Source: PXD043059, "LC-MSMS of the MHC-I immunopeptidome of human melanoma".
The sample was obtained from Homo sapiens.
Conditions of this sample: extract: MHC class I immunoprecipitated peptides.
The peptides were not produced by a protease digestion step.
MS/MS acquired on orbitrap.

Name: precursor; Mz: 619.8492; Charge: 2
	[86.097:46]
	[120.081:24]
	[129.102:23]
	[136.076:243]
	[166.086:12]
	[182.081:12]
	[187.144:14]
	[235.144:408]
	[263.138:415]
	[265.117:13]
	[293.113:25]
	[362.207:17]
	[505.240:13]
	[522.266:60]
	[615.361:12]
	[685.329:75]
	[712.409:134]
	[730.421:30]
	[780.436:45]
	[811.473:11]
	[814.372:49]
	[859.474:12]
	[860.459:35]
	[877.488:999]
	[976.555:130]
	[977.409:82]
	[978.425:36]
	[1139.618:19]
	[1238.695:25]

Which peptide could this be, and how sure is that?
VYVPSVRGSKF 0.99

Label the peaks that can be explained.
120.081 immonium F
136.076 immonium Y
166.086 y1+
235.144 a2+
263.138 b2+
362.207 b3+
780.436 y7+
859.474 y8-H2O+
860.459 y8-NH3+
877.488 y8+
976.555 y9+
1139.618 y10+
1238.695 prec+